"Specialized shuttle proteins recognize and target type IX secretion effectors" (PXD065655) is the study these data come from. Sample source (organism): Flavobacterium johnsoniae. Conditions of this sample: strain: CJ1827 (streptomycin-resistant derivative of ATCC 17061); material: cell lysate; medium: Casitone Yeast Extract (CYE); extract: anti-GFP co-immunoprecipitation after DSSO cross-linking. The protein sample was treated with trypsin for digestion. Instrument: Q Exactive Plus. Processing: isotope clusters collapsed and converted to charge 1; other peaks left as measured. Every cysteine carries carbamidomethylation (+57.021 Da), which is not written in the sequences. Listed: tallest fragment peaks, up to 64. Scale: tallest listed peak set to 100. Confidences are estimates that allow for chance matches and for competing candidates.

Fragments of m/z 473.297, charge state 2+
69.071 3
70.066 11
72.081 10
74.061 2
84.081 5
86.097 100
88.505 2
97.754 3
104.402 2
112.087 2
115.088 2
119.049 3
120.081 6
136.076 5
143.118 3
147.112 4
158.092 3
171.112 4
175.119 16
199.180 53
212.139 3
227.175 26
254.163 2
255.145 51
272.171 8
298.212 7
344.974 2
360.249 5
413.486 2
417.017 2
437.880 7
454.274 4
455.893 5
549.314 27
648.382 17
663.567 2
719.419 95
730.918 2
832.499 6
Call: IIAVGGIFR [confident]
Matched intensity: 73%; Bond coverage: 5 of 8; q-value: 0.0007; Residues whose order the peaks leave open: G5-F8
Peak identities: 175.119 y1 | 549.314 y5 | 648.382 y6 | 719.419 y7 | 832.499 y8 | 227.175 b2 | 298.212 b3 | 158.092 y1-NH3 | 199.180 a2 | 143.118 AV-CO internal | 171.112 AV internal | 72.081 V immonium | 86.097 L/I immonium | 112.087 R-NH3 immonium | 120.081 F immonium